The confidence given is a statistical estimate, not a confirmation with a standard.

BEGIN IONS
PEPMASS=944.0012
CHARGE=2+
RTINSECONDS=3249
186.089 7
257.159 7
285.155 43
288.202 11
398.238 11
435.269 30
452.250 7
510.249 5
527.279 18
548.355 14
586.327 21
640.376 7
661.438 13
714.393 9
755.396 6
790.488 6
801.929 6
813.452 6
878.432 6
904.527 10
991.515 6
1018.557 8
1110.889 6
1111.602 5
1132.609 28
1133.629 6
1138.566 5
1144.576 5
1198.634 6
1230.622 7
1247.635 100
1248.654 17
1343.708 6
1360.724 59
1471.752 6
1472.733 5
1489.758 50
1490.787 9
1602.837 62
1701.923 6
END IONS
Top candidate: NAVLEIDNNNELLFLR - 0.99
PTMs: none | Molecular formula: C83H135N23O27 | Calculated mass: 1885.9898 Da | Intensity explained: 87% | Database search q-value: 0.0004 | Organism: Trypanosoma brucei | Measured neutral mass: 1885.988 Da | Residues whose order the peaks leave open: N1-A2, L15-R16
Peak identities: b2 = 186.089 | a3 = 257.159 | b3 = 285.155 | y2 = 288.202 | b4 = 398.238 | y3 = 435.269 | b5-NH3 = 510.249 | b5 = 527.279 | y4 = 548.355 | b6 = 640.376 | y5 = 661.438 | b7 = 755.396 | y6 = 790.488 | y13^2 = 801.929 | y7 = 904.527 | y8 = 1018.557 | y9 = 1132.609 | y9 isotope = 1133.629 | y10-NH3 = 1230.622 | y10 = 1247.635 | y10 isotope = 1248.654 | y11-NH3 = 1343.708 | y11 = 1360.724 | y12-H2O = 1471.752 | y12-NH3 = 1472.733 | y12 = 1489.758 | y12 isotope = 1490.787 | y13 = 1602.837 | y14 = 1701.923

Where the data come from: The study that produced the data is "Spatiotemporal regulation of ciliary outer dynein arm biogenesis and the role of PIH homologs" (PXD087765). Sample: Trypanosoma brucei. The study examines how PIH proteins, acting as cytoplasmic assembly factors, contribute to outer dynein arm assembly in Trypanosoma brucei. Proximity labelling (BioID) of four PIH proteins was performed, and cytosolic outer dynein arm complexes were pulled down via YFP-tagged intermediate chain IC1 from wild-type and PIH1D1 RNAi-depleted cells (72 h induction) to identify interactors. Sample details: genotype: PIH1D1 RNAi knockdown. enzyme=trypsin. Data were collected on TripleTOF 5600.